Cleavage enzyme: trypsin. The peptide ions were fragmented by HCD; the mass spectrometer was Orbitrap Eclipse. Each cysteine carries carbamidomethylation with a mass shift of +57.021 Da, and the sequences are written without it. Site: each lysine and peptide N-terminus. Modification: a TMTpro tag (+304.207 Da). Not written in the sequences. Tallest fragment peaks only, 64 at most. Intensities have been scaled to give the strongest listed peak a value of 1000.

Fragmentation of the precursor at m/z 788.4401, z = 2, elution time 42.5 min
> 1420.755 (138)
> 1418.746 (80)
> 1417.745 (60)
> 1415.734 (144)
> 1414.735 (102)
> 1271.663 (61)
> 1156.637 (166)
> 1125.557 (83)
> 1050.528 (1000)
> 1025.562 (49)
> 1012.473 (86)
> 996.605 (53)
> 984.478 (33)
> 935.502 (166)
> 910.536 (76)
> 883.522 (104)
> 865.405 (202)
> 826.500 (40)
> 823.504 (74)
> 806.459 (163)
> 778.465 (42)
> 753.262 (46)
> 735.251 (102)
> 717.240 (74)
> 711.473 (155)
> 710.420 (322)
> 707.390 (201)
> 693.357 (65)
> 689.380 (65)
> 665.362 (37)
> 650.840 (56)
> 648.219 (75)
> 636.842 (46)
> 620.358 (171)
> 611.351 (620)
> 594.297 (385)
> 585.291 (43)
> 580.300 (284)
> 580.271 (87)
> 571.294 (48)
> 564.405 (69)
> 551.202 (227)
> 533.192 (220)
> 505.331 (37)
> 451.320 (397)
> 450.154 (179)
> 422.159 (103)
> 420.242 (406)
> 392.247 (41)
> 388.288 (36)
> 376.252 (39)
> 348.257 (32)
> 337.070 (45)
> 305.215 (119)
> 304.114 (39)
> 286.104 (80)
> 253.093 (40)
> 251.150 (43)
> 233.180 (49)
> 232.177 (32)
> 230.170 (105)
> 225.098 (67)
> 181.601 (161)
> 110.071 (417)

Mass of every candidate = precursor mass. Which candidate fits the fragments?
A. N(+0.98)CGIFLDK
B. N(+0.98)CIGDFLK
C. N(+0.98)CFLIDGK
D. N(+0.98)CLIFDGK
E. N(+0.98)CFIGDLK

B

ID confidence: very high
Annotation: whole tag 305.215 | a1 392.247 | b1 420.242 | y1 451.320 | y2 564.405 | b2 580.271 | a3 665.362 | b3 693.357 | y3 711.473 | y4 826.500 | b5 865.405 | y5 883.522 | a6 984.478 | y6 996.605 | b6 1012.473 | b7 1125.557 | y7 1156.637